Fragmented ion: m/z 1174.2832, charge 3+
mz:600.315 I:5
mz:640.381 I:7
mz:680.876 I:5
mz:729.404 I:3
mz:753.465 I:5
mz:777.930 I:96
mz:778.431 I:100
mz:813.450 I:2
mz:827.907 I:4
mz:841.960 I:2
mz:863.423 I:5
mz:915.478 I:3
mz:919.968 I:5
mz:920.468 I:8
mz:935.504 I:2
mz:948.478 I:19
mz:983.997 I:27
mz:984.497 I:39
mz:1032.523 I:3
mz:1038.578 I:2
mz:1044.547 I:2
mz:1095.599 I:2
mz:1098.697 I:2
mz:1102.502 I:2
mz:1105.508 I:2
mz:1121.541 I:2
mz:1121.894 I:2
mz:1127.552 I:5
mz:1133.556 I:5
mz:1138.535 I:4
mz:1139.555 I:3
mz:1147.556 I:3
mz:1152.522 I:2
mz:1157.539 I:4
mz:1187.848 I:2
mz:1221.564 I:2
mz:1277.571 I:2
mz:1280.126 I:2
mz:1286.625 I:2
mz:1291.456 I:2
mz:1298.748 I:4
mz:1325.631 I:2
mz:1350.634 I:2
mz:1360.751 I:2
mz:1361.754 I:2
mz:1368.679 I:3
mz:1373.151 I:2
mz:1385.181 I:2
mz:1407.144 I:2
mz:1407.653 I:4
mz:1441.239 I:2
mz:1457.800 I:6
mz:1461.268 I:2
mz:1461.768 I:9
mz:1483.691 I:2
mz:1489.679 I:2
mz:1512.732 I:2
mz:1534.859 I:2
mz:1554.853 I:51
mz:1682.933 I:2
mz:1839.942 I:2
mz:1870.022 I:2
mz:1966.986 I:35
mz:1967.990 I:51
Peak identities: 640.381 -> y6, 753.465 -> y7, 1038.578 -> y10, 1095.599 -> y11, 1360.751 -> y14, 680.876 -> y14^2, 1457.800 -> y15, 729.404 -> y15^2, 1554.853 -> y16, 777.930 -> y16^2, 813.450 -> y17^2, 841.960 -> y18^2, 1461.268 -> y32^2, 600.315 -> b7, 1512.732 -> b17, 1966.986 -> b23, 778.431 -> y16^2+i, 1361.754 -> y14+i, 1967.990 -> b23+i
Proposed sequence: GAGGFPLPPLS[+79.9663]PGGGAVAAALGAPPPPAGPGMLPSPALR
Est. probability: 0.80
Also possible: -
Neutral mass: 3519.828 Da

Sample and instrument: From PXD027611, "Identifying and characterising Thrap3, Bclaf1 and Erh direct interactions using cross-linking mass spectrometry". The material is from Mus musculus. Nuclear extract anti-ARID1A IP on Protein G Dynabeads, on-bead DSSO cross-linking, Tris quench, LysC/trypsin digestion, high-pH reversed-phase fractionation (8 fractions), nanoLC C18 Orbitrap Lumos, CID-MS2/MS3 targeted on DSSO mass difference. Sample details: strain: mouse embryonic stem cells; material: nuclear extract; treatment: DSSO cross-linking; extract: anti-ARID1A immunoprecipitation, high-pH reversed-phase fractionated. The protein sample was treated with trypsin for digestion. The peptide ions were fragmented by CID; the mass spectrometer was Orbitrap Fusion Lumos.